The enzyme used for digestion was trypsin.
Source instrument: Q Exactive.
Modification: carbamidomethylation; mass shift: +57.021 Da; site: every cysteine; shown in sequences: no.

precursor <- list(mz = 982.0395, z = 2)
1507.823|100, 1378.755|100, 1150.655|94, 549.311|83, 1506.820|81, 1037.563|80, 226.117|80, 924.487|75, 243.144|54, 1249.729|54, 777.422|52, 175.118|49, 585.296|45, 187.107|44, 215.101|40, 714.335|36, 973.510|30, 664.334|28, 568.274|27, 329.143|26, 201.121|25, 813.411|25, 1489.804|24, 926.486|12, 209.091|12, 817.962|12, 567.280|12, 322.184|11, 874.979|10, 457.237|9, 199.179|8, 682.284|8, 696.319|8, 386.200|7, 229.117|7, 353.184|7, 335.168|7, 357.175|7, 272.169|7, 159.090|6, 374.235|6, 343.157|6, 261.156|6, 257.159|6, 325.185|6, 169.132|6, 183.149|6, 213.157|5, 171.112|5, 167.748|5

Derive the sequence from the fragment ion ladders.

Taking the precursor at m/z 982.0395 with its charge of 2+, we get a neutral mass of 1962.064 Da.

y ladder as read from the C-terminus, with water plus a proton (19.018) as the base:
y1 175.118: +156.100 = R
y2 322.184: +147.066 = F
y4 549.311: +227.127 = a gap, perhaps A + R, or L/I + N, or Q + V
y5 664.334: +115.023 = D
y6 777.422: +113.088 = L/I
y7 924.487: +147.065 = F
y8 1037.563: +113.076 = L/I
y9 1150.655: +113.092 = L/I
y10 1249.729: +99.074 = V
y11 1378.755: +129.026 = E
y12 1506.820: +128.065 = Q
Intact peptide (MH+) less the final y ion: 456.25 = an unassigned stretch

The b ladder begins at 1.007 (a proton) and is read from the N-terminus:
b2 215.101: +214.094 = a gap, perhaps D + V
b3 329.143: +114.042 = N
b4 457.237: +128.094 = K
b5 585.296: +128.059 = Q
b6 714.335: +129.039 = E
b7 813.411: +99.076 = V
b8 926.486: +113.075 = L/I

From these steps alone: (214.094 Da)NKQEVLLFLD(227.127 Da)FR. Mass does not tell L from I, so L stands for either.

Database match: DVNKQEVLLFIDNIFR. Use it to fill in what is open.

The gap of 214.094 is DV, calculated 214.095.
The gap of 227.127 is NI, calculated 227.127.
The peptide's calculated mass is 1962.057 Da.

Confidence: 99%
Labelled peaks: y1 (175.118), y2 (322.184), y4 (549.311), y5 (664.334), y6 (777.422), y7 (924.487), y8 (1037.563), y9 (1150.655), y10 (1249.729), y11 (1378.755), y12 (1506.820), y13++ (817.962), y14++ (874.979), b2 (215.101), b3 (329.143), b4 (457.237), b5 (585.296), b6 (714.335), b7 (813.411), b8 (926.486), y12-NH3 (1489.804), b5-H2O (567.280), b5-NH3 (568.274), b6-H2O (696.319), a2 (187.107), p-NH3++ (973.510), int EV-CO (201.121), int VL (213.157), int EV (229.117), int NK (243.144), int KQ (257.159), int LF (261.156), int IDN (343.157), int QEV (357.175), int KQE (386.200), y12 M+1 (1507.823)